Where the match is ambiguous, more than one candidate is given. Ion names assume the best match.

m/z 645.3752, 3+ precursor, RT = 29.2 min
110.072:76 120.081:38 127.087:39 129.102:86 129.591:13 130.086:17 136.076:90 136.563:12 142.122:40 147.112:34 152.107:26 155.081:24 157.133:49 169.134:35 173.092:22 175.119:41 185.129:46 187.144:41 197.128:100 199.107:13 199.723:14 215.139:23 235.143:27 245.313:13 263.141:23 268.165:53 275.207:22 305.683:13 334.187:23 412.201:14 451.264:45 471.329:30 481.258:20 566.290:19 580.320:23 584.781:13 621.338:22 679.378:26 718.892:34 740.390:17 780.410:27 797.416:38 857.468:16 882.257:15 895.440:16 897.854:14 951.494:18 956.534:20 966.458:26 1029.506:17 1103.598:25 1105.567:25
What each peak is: 147.112 = y(1) +K, 275.207 = y(2) +K, 471.329 = y(4) +PV, 857.468 = y(8), 956.534 = y(9) +V, 1103.598 = y(10) +F, 718.892 = y(13) 2+ +PVH, 215.139 = b(2) +LT, 129.102 = y(1)-H2O, 130.086 = y(1)-NH3, 197.128 = b(2)-H2O, 268.165 = b(3)-H2O, 187.144 = a(2), 334.187 = int. PVH, 580.320 = int. PVHFV, 110.072 = immonium H, 120.081 = immonium F
Assignment: LTAIVPVHFVGEEAPVKK, probability 0.90
Formula: C91H148N22O24 | Monoisotopic mass: 1933.1037 Da | Error: +0.0 ppm | Intensity explained: 42% | Bonds covered: 8 of 17 | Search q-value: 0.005 | Neutral mass: 1933.104 Da

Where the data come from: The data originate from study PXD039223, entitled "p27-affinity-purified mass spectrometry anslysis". Flag-tagged p27 was expressed in HEK293T cells and immunoprecipitated with anti-Flag antibody to identify p27 post-translational modification sites by mass spectrometry. An IgG immunoprecipitation serves as control. The peptides result from digestion with trypsin. Measured on Q Exactive HF (HCD).